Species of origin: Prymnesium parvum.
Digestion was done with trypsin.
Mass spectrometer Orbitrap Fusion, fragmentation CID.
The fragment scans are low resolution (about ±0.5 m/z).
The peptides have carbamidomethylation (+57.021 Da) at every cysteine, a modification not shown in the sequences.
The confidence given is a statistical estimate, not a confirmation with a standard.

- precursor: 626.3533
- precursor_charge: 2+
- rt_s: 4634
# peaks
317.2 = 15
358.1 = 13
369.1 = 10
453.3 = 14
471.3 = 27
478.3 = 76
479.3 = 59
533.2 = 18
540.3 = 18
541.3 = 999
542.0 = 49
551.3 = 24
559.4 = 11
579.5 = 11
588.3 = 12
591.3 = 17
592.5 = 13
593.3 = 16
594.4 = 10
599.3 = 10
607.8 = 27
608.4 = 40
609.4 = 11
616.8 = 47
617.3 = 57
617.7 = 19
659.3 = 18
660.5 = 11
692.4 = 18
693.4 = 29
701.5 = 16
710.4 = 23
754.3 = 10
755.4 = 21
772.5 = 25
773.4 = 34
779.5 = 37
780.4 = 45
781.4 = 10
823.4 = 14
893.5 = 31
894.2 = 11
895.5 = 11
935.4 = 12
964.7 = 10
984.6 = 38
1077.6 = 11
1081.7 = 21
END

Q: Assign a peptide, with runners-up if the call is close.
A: GLPPSVLEAAAAR
Certainty: 0.99

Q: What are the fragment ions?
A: 541.3 y11²⁺, 551.3 b6, 984.6 y10, 1081.7 y11

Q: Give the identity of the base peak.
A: m/z 541.3 is due to y11²⁺, that is, the last 11 residues (PPSVLEAAAAR), charge 2+.

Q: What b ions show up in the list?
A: b6.